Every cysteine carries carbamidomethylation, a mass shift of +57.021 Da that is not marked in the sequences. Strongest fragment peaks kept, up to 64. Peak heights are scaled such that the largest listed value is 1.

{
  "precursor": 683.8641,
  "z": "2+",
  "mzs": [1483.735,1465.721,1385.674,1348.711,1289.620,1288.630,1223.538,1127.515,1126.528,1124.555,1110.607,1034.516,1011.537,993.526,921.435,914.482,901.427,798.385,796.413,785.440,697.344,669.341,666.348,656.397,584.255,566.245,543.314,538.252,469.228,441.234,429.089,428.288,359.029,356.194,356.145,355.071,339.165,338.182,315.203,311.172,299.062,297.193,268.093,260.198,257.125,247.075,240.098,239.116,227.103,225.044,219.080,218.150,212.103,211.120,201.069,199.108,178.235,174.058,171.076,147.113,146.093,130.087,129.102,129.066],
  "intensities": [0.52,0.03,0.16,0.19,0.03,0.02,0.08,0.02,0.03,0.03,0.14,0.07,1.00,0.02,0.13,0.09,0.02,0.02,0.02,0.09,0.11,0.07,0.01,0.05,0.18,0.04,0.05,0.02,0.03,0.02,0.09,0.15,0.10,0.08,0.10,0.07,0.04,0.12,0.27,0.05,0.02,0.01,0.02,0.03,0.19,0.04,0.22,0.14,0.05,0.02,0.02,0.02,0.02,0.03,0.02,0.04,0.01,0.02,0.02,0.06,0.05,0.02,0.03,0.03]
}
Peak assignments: 147.113: y1 +K, 218.150: y2 +A, 315.203: y3 +P, 428.288: y4 +L, 543.314: y5 +D, 656.397: y6 +I, 785.440: y7 +E, 914.482: y8 +E, 1011.537: y9 +P, 1110.607: y10 +V, 257.125: b2 +QQ, 356.194: b3 +V, 129.102: y1-18, 130.087: y1-17, 297.193: y3-18, 993.526: y9-18, 239.116: b2-18, 240.098: b2-17, 338.182: b3-18, 339.165: b3-17, 921.435: b8-18, 1034.516: b9-18, 199.108: internal-PE-28, 227.103: internal-PE, 356.145: internal-PEE, 469.228: internal-PEEI, 584.255: internal-PEEID, 697.344: internal-PEEIDL
Candidate sequences:
1) QQVPEEIDLPAK (0.99)
Formula: C60H99N15O21 | Calculated mass: 1365.7140 Da | Precursor mass error: -0.3 ppm | From protein: WD repeat-containing protein 74-like (LOC113507915, A0A7E5X0H2) | Position in protein: 368-379 | Protein's organism: Trichoplusia ni | Observed mass: 1365.714 Da

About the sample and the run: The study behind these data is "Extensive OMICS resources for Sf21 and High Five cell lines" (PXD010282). Organisms in this study: Spodoptera frugiperda and Trichoplusia ni. Experimental condition: strain: High Five; material: cells; extract: tryptic peptides, high pH reversed-phase prefractionated; method: MaxQuant Andromeda peak list, HCD FTMS. Peptides were produced with trypsin as the protease. Peaks come from MaxQuant's processed lists, in which most multiply charged fragments are given as 1+.